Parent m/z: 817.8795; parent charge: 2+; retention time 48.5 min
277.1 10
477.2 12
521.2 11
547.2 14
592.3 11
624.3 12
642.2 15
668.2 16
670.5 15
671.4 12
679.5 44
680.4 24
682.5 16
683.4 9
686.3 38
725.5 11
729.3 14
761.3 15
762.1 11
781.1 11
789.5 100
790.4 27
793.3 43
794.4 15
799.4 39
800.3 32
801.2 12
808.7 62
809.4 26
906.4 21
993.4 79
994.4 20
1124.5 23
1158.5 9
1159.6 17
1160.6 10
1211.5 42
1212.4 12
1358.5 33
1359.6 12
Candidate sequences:
1. YLFSMSLNSWDGSK (prob. 98%)
Mods: none | Elemental formula: C74H107N17O23S | Monoisotopic mass: 1633.7446 Da | Mass error: -0.1 ppm | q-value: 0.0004 | Peptide ends: one end was not made by the enzyme | Order not shown by the fragments: Y1-L2, N8-S9, W10-K14
Labelled peaks:
277.1 10 b2
477.2 12 n/a
521.2 11 n/a
547.2 14 n/a
592.3 11 y5
624.3 12 b5-18
642.2 15 b5
668.2 16 n/a
670.5 15 n/a
671.4 12 n/a
679.5 44 y12(2+) or y6
680.4 24 n/a
682.5 16 n/a
683.4 9 n/a
686.3 38 n/a
725.5 11 n/a
729.3 14 b6
761.3 15 n/a
762.1 11 n/a
781.1 11 n/a
789.5 100 n/a
790.4 27 n/a
793.3 43 y7
794.4 15 y7 13C
799.4 39 n/a
800.3 32 n/a
801.2 12 n/a
808.7 62 precursor-18(2+)
809.4 26 n/a
906.4 21 y8
993.4 79 y9
994.4 20 y9 13C
1124.5 23 y10
1158.5 9 n/a
1159.6 17 n/a
1160.6 10 n/a
1211.5 42 y11
1212.4 12 n/a
1358.5 33 y12
1359.6 12 y12 13C

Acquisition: Experimental condition: run type: standard; material: synthetic tryptic peptide pool. Data were collected with CID fragmentation on Orbitrap Fusion ETD. Low-resolution MS/MS; allow 0.5 m/z on fragment masses. Origin: chemical peptide synthesis.